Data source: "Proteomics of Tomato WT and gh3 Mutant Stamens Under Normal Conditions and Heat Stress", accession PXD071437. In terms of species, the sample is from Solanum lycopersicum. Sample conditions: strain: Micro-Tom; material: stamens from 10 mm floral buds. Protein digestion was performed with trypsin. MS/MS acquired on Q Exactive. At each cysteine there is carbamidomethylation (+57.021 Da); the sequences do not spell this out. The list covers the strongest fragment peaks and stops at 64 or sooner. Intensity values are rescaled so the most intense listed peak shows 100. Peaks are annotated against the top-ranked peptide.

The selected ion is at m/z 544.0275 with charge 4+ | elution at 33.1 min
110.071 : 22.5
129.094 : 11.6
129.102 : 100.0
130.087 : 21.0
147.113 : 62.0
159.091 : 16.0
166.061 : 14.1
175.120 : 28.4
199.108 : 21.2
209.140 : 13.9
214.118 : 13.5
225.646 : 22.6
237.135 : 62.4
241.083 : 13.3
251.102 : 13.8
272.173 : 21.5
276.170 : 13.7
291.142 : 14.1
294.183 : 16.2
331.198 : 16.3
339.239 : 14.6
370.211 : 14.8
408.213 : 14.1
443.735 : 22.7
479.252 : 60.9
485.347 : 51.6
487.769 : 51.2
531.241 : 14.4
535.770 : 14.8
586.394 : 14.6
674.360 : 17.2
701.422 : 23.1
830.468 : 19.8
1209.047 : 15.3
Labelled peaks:
y1 +K 147.113
y4 +PLK 485.347
y5 +T 586.394
y6 +D 701.422
y7 +E 830.468
b2 +VH 237.135
b7(2+) 408.213
b8(2+) +A 443.735
b9(2+) +A 479.252
y1-H2O 129.102
y1-NH3 130.087
y9-H2O(2+) 535.770
a2 209.140
int. TP 199.108
int. PLK 339.239
H immonium 110.071
Possible peptides:
1) VHAQIHEAAQEEEDTPLKK (prob. 99%)
Mods: none
Calculated mass: 2172.0811 Da
Matched intensity: 62%
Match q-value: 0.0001
Taxon: Solanum lycopersicum